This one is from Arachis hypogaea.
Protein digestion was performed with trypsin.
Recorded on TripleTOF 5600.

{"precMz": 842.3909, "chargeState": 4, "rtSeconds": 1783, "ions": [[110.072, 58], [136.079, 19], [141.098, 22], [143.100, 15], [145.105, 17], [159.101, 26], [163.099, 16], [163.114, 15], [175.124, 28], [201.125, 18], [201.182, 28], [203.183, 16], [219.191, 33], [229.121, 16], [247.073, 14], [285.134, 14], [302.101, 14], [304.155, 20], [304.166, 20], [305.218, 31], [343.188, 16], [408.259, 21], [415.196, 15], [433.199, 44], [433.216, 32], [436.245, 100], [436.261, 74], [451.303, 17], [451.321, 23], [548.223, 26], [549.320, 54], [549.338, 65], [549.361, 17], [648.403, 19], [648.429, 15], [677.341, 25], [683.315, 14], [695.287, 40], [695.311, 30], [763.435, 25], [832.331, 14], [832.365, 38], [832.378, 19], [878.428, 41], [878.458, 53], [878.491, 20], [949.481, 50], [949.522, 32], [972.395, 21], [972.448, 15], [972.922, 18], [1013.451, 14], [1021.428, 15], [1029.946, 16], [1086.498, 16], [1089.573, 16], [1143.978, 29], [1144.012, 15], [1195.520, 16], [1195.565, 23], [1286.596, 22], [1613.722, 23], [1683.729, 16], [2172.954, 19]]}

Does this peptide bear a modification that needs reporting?
Yes. Reportable: an iTRAQ 8-plex tag on the N-terminus.

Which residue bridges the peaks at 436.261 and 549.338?
The residue mass of leucine or isoleucine (L/I) is 113.084, which matches the gap of 113.077.

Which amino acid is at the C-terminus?
The residue is arginine (R).

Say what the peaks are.
- 304.166: y2
- 433.199: y3
- 548.223: y4
- 695.311: y5
- 832.365: y6
- 1613.722: y13
- 1029.946: y17^2+
- 1086.498: y18^2+
- 1144.012: y19^2+
- 436.261: b1
- 549.338: b2
- 648.403: b3
- 763.435: b4
- 878.458: b5
- 949.481: b6
- 1195.565: b8
- 415.196: y3-H2O
- 1021.428: y17-NH3^2+
- 408.259: a1
- 302.101: internal DDA
- 110.072: Imm-H

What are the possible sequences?
1. [iTRAQ8plex]-MLVDDAMDIDNSEGRNPEEVHFDEER [99%]

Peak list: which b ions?
b1, b2, b3, b4, b5, b6 and b8.

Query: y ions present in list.
y2, y3, y4, y5, y6, y13, y17, y18 and y19.

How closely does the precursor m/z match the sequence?
Compared with the calculated m/z (842.3844), the error amounts to +7.8 ppm.

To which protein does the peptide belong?
DNA replication licensing factor MCM4 (Ahy_A03g016326, A0A445E2W4), residues 392 to 417 (other genes whose proteins hold it: 1).